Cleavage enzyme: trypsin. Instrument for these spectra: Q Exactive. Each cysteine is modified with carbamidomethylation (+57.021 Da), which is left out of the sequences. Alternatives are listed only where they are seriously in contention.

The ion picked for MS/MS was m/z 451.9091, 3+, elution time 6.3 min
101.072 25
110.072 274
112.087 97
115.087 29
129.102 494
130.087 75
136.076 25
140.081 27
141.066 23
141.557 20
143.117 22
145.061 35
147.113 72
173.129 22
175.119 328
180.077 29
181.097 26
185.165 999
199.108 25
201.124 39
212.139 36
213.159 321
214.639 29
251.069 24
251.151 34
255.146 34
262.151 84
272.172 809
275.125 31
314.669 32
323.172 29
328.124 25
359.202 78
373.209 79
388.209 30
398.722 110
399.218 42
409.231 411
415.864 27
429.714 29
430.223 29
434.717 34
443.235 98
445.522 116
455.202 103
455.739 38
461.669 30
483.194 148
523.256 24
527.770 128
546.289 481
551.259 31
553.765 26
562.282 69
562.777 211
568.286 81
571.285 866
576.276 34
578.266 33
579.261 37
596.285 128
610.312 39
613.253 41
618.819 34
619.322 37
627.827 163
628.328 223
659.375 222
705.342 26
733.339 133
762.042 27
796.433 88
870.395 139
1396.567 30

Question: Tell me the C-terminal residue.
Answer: That is arginine (R).

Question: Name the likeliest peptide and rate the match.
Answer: VLSGSNHLHHPR [very high]

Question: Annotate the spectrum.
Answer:
mz,ion
185.165,a2
571.285,y10^2
272.172,y2
546.289,y4
409.231,y3
175.119,y1
213.159,b2
110.072,imm H
628.328,y11^2 isotope
659.375,y5
627.827,y11^2
527.770,y9^2
398.722,y6^2
112.087,imm R-17
796.433,y6
562.282,y10-18^2
201.124,internal LS
455.739,y7^2
619.322,y11-18^2 isotope
145.061,internal SG
255.146,y2-17
251.151,internal HL
618.819,y11-18^2
275.125,internal HH
388.209,internal HLH
173.129,internal LS-28

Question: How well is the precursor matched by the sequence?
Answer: The calculated m/z comes out at 451.9093, for an error of -0.5 ppm.